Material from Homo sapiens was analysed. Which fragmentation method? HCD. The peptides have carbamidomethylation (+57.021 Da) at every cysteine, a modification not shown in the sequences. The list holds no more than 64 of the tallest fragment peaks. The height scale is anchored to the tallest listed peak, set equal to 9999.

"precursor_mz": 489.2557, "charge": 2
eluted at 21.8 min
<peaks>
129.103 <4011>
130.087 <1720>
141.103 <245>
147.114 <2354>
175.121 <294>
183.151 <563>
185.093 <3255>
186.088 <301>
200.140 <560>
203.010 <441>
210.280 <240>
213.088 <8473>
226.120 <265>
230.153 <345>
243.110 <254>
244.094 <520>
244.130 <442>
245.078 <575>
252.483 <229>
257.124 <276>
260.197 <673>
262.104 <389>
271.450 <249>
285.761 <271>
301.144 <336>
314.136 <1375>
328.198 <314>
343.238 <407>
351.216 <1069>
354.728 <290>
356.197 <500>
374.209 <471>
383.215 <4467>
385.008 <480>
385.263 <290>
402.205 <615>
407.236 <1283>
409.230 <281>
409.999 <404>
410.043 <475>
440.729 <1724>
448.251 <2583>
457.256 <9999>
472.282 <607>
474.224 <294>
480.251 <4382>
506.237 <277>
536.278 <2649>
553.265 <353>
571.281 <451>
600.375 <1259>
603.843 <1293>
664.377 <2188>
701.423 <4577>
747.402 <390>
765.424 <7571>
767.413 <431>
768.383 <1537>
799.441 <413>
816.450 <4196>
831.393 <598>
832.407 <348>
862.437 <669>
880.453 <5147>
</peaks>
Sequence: PDTKEM[Oxidation]LK
ID confidence: 0.99
PTMs: oxidation on M6; Molecular formula: C41H72N10O15S; From protein: Small ribosomal subunit protein eS17 (RPS17, P08708); Protein's organism: Homo sapiens
Annotated peaks:
  457.26 parent-CH4SO++
  213.09 b2
  765.42 y6
  880.45 y7
  701.42 y6-CH4SO
  383.22 y6++
  480.25 parent-H2O++
  816.45 y7-CH4SO
  129.10 y1-H2O
  185.09 a2
  536.28 y4
  147.11 y1
  664.38 y5
  440.73 y7++
  130.09 y1-NH3
  314.14 b3
  407.24 y3
  600.38 y5-CH4SO
  351.22 y6-CH4SO++
  260.20 y2
  862.44 y7-H2O
  472.28 y4-CH4SO
  831.39 b7
  374.21 y6-H2O++
  571.28 b5
  343.24 y3-CH4SO
  553.27 b5-H2O
  230.15 TK internal
  474.22 DTKE internal